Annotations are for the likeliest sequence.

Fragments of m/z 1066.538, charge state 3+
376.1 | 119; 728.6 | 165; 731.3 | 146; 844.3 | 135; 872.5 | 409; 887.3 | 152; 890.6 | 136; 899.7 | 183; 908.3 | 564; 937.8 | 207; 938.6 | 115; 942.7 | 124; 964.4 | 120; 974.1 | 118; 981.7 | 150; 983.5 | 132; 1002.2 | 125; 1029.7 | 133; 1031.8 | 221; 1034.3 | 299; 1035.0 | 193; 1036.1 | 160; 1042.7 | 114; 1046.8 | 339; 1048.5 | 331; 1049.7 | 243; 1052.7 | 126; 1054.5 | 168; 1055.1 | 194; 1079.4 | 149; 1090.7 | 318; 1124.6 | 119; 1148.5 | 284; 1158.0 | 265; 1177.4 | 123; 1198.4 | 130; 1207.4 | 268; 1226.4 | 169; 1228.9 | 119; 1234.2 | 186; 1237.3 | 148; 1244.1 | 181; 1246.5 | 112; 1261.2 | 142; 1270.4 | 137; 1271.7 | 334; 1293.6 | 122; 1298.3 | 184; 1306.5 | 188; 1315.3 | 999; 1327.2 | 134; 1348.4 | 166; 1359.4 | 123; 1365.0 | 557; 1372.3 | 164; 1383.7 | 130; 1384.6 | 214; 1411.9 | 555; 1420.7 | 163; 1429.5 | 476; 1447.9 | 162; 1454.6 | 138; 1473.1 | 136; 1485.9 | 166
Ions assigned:
y_1	376.1
y_4	731.3
y_13++	872.5
y_14++	908.3
y_15++	964.4
y_18++	1158.0
y_19++	1207.4
y_20++	1271.7
y_21++	1315.3
y_22++	1365.0
y_23++	1429.5
y_24++	1485.9
b_11	1270.4
b_12	1383.7
b_13	1454.6
b_18++	1055.1
b_21++	1177.4
b_22++	1234.2
b_23++	1298.3
b_25++	1411.9
b_10-NH3	1124.6
Ranked matches:
* NLLEVSEVEQELAC(+57.02)QNDHSSALQNIK(+229.16)	0.99
Mods: carbamidomethylation on C14 and a TMT 6/10/11-plex tag on K26 | Molecular formula: C131[13C]4H222N37[15N]O49S | Protein match: Vacuolar protein sorting-associated protein 45 (VPS45, Q9NRW7) | Protein positions: 346-371

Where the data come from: The sample material stems from Homo sapiens. The proteins had been digested by trypsin. Precursors were fragmented using CID; instrument: Orbitrap Fusion. Fragment masses are of low resolution, good to about 0.5 m/z.